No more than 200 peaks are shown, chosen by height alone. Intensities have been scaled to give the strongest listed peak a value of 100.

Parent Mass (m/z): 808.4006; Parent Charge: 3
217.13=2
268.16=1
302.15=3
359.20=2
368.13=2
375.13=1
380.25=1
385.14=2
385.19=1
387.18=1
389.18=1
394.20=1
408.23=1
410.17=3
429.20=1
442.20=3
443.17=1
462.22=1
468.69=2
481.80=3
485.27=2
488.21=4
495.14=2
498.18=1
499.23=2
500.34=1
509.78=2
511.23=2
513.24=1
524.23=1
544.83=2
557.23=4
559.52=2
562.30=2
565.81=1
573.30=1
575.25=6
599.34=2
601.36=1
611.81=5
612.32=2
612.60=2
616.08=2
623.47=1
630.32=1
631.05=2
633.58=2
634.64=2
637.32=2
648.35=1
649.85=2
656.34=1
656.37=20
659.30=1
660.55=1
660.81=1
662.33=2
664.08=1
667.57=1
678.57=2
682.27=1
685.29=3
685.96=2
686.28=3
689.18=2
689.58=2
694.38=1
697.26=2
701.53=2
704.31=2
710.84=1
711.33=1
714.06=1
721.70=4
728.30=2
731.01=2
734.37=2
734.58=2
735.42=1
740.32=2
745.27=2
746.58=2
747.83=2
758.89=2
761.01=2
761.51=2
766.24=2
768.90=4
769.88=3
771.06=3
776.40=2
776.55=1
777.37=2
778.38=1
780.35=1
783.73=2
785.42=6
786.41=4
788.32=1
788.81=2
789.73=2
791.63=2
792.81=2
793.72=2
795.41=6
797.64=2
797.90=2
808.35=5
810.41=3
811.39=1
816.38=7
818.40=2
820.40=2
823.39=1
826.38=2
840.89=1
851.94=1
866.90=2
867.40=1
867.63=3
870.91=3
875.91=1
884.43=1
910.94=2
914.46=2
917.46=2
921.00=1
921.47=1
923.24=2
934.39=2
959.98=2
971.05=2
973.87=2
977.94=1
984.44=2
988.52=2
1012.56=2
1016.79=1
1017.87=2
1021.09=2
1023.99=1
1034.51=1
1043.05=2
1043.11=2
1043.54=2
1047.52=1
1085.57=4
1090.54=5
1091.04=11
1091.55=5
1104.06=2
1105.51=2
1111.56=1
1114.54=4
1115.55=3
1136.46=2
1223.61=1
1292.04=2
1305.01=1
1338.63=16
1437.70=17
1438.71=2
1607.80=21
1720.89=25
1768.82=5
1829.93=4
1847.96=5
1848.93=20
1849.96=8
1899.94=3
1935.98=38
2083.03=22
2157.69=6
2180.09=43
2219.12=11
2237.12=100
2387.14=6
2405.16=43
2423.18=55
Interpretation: GEGPFSQIAVVHSAEEEPTVSPR - 0.99
Modifications: none
Calculated monoisotopic mass: 2422.1765 Da
Cleavages seen: 16 of 22
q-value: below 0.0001
Residues whose order the peaks leave open: G1-E2, A14-E15, P18-V20, S21-R23
Ion assignments:
302.15: internal GPF
359.20: y(3)
389.18: internal GPFS
488.21: b(5)
557.23: b(6)-18
573.30: internal PFSQI
575.25: b(6)
611.81: b(12)(2+)
612.32: b(12)(2+) M+1
656.37: y(6)
660.81: y(12)-18(2+)
685.29: b(7)-18
686.28: b(7)-17
710.84: y(13)-17(2+)
768.90: y(14)(2+)
785.42: y(7)
786.41: y(7) M+1
795.41: y(15)-18(2+)
811.39: b(16)-17(2+)
816.38: b(8)
851.94: y(16)-18(2+)
875.91: b(17)-17(2+)
884.43: b(17)(2+)
914.46: y(8)
959.98: y(18)-17(2+)
1023.99: b(20)-18(2+)
1085.57: b(11)
1090.54: y(20)(2+)
1091.04: y(20)(2+) M+1
1091.55: y(20)(2+) M+2
1114.54: y(10)
1115.55: y(10) M+1
1338.63: y(12)
1437.70: y(13)
1438.71: y(13) M+1
1607.80: y(15)
1720.89: y(16)
1848.93: y(17)
1935.98: y(18)
2083.03: y(19)
2180.09: y(20)
2219.12: y(21)-18
2237.12: y(21)
2423.18: parent

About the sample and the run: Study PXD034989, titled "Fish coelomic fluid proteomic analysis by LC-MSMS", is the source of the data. The enzyme used for digestion was trypsin. The experiment used timsTOF Pro as its mass spectrometer.